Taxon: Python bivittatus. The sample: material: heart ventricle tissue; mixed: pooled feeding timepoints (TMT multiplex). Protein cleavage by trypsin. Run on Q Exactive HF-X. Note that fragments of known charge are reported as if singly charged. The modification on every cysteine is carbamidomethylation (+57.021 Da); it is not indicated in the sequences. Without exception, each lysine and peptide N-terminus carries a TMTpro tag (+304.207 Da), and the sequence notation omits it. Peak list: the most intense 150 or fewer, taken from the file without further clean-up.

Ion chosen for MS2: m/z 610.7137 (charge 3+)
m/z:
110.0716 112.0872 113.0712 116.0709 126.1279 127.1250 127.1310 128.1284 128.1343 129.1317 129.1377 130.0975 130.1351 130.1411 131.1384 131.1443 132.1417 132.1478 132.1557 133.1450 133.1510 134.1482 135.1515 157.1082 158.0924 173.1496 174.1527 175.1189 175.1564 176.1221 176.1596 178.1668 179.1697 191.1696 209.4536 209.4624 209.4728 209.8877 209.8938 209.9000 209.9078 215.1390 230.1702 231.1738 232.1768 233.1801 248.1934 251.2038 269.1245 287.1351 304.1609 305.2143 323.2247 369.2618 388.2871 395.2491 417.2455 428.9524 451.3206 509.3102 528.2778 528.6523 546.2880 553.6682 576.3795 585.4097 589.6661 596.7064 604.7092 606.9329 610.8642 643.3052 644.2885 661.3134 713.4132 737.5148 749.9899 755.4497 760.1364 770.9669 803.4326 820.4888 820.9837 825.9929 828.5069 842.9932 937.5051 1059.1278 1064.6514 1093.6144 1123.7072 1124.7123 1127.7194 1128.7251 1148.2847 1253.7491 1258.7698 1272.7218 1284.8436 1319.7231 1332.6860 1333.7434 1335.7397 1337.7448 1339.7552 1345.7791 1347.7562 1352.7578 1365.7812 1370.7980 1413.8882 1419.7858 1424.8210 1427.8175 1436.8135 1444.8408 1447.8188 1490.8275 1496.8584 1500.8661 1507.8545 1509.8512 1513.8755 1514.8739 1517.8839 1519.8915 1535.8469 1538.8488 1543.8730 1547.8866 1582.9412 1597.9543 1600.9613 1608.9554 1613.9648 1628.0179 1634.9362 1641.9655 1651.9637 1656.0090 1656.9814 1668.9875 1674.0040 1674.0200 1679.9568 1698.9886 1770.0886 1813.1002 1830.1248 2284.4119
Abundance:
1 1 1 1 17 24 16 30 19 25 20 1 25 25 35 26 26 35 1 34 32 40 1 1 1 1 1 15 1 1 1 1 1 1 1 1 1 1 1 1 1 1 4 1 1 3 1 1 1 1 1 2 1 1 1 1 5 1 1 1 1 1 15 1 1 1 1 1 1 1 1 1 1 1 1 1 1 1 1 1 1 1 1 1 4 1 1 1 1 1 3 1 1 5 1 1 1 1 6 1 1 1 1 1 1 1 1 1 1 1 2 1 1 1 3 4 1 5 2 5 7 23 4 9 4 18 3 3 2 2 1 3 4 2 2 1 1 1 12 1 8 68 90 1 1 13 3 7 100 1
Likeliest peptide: KKDELER
Certainty: probable
Other candidates: none
Elemental formula: C62[13C]21H143N15[15N]6O23; Error: +0.0 ppm; Intensity explained: 62%; Cleavages seen: 6 of 6; Source protein: Small ribosomal subunit protein uS7 (RPS5, A0A9F5IMG1); Residues: 191-197; Species: Python bivittatus; Observed mass: 1829.119 Da; Order not fixed by the main ion series: none
Assignments: 175.1189 is y1, 304.1609 is y2, 417.2455 is y3, 546.2880 is y4, 661.3134 is y5, 1093.6144 is y6, 737.5148 is b1, 369.2618 is b1 2+, 585.4097 is b2 2+, 1284.8436 is b3, 1413.8882 is b4, 1656.0090 is b6, 828.5069 is b6 2+, 157.1082 is y1-H2O, 158.0924 is y1-NH3, 287.1351 is y2-NH3, 528.2778 is y4-H2O, 643.3052 is y5-H2O, 644.2885 is y5-NH3, 1628.0179 is a6, 604.7092 is p-H2O 3+, 1830.1248 is p, 112.0872 is immonium R-NH3, 305.2143 is tag ion, 126.1279 is reporter, 127.1250 is reporter, 127.1310 is reporter, 128.1284 is reporter, 128.1343 is reporter, 129.1317 is reporter, 129.1377 is reporter, 130.1351 is reporter, 130.1411 is reporter, 131.1384 is reporter, 131.1443 is reporter, 132.1417 is reporter, 132.1478 is reporter, 133.1450 is reporter, 133.1510 is reporter, 134.1482 is reporter, 135.1515 is reporter, 176.1221 is y1 isotope